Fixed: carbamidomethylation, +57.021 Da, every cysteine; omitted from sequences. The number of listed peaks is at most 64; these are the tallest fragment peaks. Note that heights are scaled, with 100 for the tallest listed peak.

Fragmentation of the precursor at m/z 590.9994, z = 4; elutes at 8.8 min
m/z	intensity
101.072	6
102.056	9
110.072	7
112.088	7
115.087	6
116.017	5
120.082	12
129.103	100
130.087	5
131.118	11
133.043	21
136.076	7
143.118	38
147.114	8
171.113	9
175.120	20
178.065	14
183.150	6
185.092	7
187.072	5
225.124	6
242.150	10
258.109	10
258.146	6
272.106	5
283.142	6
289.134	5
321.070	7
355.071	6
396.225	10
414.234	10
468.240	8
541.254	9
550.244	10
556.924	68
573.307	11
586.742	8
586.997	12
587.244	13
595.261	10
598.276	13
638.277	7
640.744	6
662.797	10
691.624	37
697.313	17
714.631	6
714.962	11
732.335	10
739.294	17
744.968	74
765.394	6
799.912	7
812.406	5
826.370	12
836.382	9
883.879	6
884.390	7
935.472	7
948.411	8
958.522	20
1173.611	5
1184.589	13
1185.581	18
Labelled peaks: 744.968: y17+++; 556.924: y13+++; 691.624: y16+++; 133.043: C(cam) immonium; 175.120: y1; 697.313: y5; 598.276: y9++; 587.244: prec-NH3++++ 2nd isotope; 586.997: prec-NH3++++ isotope; 120.082: F immonium; 826.370: y13-NH3++; 732.335: y11-NH3++; 662.797: y10++; 595.261: y14+++; 550.244: y4; 836.382: y6-NH3; 102.056: E immonium; 541.254: y8++; 948.411: y15-NH3++; 586.742: prec-NH3++++; 321.070: internal CC; 638.277: y15+++; 112.088: R-NH3 immonium; 101.072: Q immonium; 883.879: y14-NH3++; 640.744: b10++; 272.106: b2-NH3; 289.134: b2
Leading candidate: KCCEDGMRENPMRFSCQR [confident]
Mods: only the fixed ones; Elemental formula: C91H149N33O31S5; Theoretical neutral mass: 2359.9701 Da; Share of listed intensity explained: 50%; Bond coverage: 11 of 17; Protein match: Complement C3 (C3, P01024); Protein positions: 692-709; Taxon: Homo sapiens; Measured neutral mass: 2359.968 Da

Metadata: The origin of the sample is Homo sapiens. Proteolysis was carried out with trypsin. Spectra were acquired by HCD fragmentation.